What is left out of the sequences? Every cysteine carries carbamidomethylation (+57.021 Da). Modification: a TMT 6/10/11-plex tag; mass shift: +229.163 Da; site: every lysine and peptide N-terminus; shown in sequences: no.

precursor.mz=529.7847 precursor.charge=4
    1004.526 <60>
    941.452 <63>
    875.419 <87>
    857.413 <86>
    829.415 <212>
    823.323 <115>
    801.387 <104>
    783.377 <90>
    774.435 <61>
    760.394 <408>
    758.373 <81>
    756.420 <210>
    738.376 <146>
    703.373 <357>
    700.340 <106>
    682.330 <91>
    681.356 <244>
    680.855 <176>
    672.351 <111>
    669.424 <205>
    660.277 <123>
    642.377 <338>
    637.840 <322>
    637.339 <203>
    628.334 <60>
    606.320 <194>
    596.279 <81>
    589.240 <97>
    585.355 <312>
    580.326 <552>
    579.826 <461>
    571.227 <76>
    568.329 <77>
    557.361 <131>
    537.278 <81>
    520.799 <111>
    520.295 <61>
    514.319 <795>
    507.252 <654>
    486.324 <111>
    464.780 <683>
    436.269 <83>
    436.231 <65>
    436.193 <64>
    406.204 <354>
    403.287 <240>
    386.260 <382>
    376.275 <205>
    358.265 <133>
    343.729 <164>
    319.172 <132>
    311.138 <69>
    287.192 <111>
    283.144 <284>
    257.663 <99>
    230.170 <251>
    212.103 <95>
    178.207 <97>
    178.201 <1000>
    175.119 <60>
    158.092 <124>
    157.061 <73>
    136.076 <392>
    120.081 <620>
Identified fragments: 376.275 y1, 343.729 y4++, 436.269 y6++, 464.780 y7++, 579.826 y9++, 637.339 y10++, 680.855 y11++, 287.192 b1, 386.260 b2, 514.319 b3, 585.355 b4, 642.377 b5, 756.420 b6, 669.424 y4-NH3, 520.295 y8-H2O++, 628.334 y10-H2O++, 568.329 b4-NH3, 941.452 b8-NH3, 358.265 a2, 486.324 a3, 557.361 a4, 230.170 whole tag, 580.326 y9++ isotope, 681.356 y11++ isotope
Possible identities: {"GVQAGNSDTEGGQPGRK": 0.99}
Theoretical neutral mass: 2115.1074 Da | Precursor mass error: +1.1 ppm | Explained intensity: 44% | Bond coverage: 12 of 16 | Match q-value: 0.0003 | Protein match: Apoptotic chromatin condensation inducer in the nucleus (Acin1, Q9JIX8) | Protein positions: 832-848 | Species: Mus musculus | Neutral mass: 2115.110 Da

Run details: The sample was taken from Mus musculus. Study of how liver-specific loss of the biotin ligase Hlcs, which removes all biotin-dependent carboxylation, changes the liver proteome. Livers of 24 h fasted Hlcs floxed mice injected with eGFP (control) or iCre virus were pooled in one TMT 10-plex set and fractionated into 24 fractions. Conditions of this sample: run type: fraction series; material: liver; genotype: Hlcs floxed; time: 24 h fasted; tmt mix: eGFP-injected control and iCre-injected Hlcs liver knockout; fraction: 17. Proteolytic enzyme: trypsin. Acquisition: HCD on Orbitrap Fusion Lumos.